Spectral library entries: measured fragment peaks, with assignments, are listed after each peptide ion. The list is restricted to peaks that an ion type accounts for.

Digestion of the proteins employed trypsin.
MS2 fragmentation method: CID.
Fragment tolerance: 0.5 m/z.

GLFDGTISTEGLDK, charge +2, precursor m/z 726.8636
262.12:51 y2
432.26:140 y4
433.24:108 b4
561.34:115 y5
573.33:141 b6-H2O
591.30:127 b6
641.98:622 y12²⁺
662.41:213 y6
663.46:55 y6 M+1
686.44:477 b7-H2O
687.49:106 b7-H2O M+1
698.43:61 y13²⁺
704.42:245 b7
705.44:98 b7 M+1
717.73:382 parent-H2O²⁺
749.42:999 y7
750.43:201 y7 M+1
773.40:88 b8-H2O
862.52:528 y8
863.60:92 y8 M+1
963.54:155 y9
1020.54:364 y10
1117.55:101 y11-H2O
1135.59:399 y11
1136.65:112 y11 M+1
1173.64:60 b12-H2O
1191.63:97 b12
1282.72:65 y12
1306.74:53 b13
Match probability: 0.99

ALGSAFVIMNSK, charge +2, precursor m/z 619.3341
185.03:38 b2
234.14:47 y2
311.24:34 b4-H2O
329.14:76 b4
331.14:53 y3-NH3
348.18:247 y3
372.29:46 a5
382.19:169 b5-H2O
383.28:43 b5-H2O M+1
400.26:140 b5
479.23:621 y4
480.33:53 y4 M+1
518.42:119 y10-H2O²⁺
527.41:90 y10²⁺
529.26:201 b6-H2O
530.40:42 b6-H2O M+1
547.27:221 b6
575.33:79 y5-NH3
592.35:687 y5
593.38:124 y5 M+1
610.44:848 parent-H2O²⁺
628.40:157 b7-H2O
646.38:341 b7
647.46:52 b7 M+1
691.40:627 y6
692.46:117 y6 M+1
741.45:109 b8-H2O
759.43:333 b8
760.47:89 b8 M+1
821.47:43 y7-NH3
838.46:999 y7
839.46:258 y7 M+1
890.53:220 b9
909.47:388 y8
910.57:111 y8 M+1
996.58:115 y9
1004.62:55 b10
1035.55:90 y10-H2O
1036.57:98 y10-NH3
1053.55:878 y10
1054.58:231 y10 M+1
Match probability: 0.99

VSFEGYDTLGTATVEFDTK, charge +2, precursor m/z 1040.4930
510.25:104 y4
639.39:317 y5
640.44:70 y5 M+1
738.45:148 y6
798.55:87 b7
800.56:71 y15-H2O²⁺
839.57:239 y7
840.67:73 y7 M+1
874.07:90 y16²⁺
899.53:92 b8
910.63:325 y8
911.63:96 y8 M+1
947.73:197 y17²⁺
991.31:75 y18²⁺
994.53:303 b9-H2O
995.62:93 b9-H2O M+1
1011.75:200 y9
1012.56:367 b9
1013.62:149 b9 M+1
1050.61:158 y10-H2O
1068.60:999 y10
1152.59:67 b11-H2O
1181.73:225 y11
1182.77:98 y11 M+1
1223.59:118 b12-H2O
1282.86:160 y12
1283.84:82 y12 M+1
1324.76:71 b13-H2O
1379.87:63 y13-H2O
1397.79:271 y13
1398.80:159 y13 M+1
1423.68:155 b14-H2O
1424.66:77 b14-H2O M+1
1441.80:67 b14
1560.79:73 y14
1617.83:98 y15
1618.86:103 y15 M+1
Match probability: 0.99